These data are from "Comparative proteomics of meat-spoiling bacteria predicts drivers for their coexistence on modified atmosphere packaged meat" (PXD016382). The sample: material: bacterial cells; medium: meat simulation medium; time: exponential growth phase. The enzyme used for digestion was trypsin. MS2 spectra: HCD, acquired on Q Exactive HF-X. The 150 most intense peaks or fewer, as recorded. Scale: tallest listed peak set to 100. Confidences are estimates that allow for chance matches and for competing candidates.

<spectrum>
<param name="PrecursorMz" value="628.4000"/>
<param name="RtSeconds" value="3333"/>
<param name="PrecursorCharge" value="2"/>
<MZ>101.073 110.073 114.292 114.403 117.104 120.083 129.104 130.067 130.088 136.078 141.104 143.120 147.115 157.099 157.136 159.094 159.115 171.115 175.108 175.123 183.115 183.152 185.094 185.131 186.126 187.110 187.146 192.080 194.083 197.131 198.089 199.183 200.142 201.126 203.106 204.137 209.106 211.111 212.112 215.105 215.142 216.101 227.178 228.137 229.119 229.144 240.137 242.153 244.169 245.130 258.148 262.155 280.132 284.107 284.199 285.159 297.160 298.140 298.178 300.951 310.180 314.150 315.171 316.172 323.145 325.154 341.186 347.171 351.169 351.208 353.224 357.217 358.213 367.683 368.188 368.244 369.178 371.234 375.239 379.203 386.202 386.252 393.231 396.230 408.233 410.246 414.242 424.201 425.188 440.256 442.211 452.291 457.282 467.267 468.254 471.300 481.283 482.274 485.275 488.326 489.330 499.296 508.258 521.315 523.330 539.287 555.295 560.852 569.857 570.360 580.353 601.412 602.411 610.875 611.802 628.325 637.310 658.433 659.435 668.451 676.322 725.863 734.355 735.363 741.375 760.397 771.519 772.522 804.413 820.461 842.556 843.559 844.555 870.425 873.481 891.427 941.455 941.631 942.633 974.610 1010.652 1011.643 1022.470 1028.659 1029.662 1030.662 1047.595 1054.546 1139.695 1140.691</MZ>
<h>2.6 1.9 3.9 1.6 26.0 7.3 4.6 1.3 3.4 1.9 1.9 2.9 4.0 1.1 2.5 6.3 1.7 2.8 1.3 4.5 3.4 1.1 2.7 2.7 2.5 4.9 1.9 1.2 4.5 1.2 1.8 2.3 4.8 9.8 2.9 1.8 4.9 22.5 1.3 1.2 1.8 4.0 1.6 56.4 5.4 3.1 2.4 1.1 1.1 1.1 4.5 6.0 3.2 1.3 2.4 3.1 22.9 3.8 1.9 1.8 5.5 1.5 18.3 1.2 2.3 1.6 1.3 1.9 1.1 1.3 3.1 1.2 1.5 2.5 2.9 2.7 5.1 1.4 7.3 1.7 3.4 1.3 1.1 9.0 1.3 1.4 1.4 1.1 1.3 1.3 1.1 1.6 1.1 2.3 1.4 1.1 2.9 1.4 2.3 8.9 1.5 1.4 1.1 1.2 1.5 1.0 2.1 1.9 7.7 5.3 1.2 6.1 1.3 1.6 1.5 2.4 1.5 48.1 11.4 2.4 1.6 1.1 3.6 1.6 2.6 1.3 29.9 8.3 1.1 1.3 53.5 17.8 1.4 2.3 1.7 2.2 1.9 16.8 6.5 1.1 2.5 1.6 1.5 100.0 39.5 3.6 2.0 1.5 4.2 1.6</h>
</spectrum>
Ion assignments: 175.12 y1 +R | 262.16 y2 +S | 375.24 y3 +I | 488.33 y4 +I | 601.41 y5 +L | 658.43 y6 +G | 771.52 y7 +L | 842.56 y8 +A | 941.63 y9 +V | 1028.66 y10 +S | 228.14 b2 +VQ | 315.17 b3 +S | 414.24 b4 +V | 485.28 b5 +A | 245.13 y2-NH3 | 358.21 y3-NH3 | 471.30 y4-NH3 | 1010.65 y10-H2O | 1139.70 y11-NH3 | 569.86 y11-H2O²⁺ | 211.11 b2-NH3 | 297.16 b3-H2O | 396.23 b4-H2O | 467.27 b5-H2O | 468.25 b5-NH3 | 580.35 b6-H2O | 200.14 a2 | 457.28 a5 | 143.12 VA-CO internal | 157.14 AL-CO internal | 159.12 SV-CO internal | 171.12 VA internal | 183.12 IS-H2O internal | 185.13 AL internal | 187.11 SV internal | 198.09 QS-H2O internal | 199.18 LI-CO internal | 201.13 IS internal | 216.10 QS internal | 227.18 LI internal | 240.14 SVA-H2O internal | 242.15 ALG internal | 258.15 SVA internal | 284.20 VAL internal | 371.23 SVAL internal | 101.07 Q immonium | 212.11 b2-NH3 isotope | 316.17 b3 isotope | 489.33 y4 isotope | 570.36 y11-H2O²⁺ isotope | 602.41 y5 isotope | 659.44 y6 isotope | 772.52 y7 isotope | 843.56 y8 isotope | 942.63 y9 isotope | 1029.66 y10 isotope | 1030.66 y10 2nd isotope | 1140.69 y11-NH3 isotope
Call: VQSVALGLIISR
How sure: very strong, 99%
Modified residues: none
Chemical formula: C56H102N16O16
Monoisotopic mass: 1254.7660 Da
Intensity explained: 73%
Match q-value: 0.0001
Protein match: DNA topoisomerase 1 (topA, A0ABP2B1N1)
Protein positions: 190-201
Organism: Leuconostoc gasicomitatum
Neutral mass: 1254.785 Da
Order not fixed by the main ion series: V1-Q2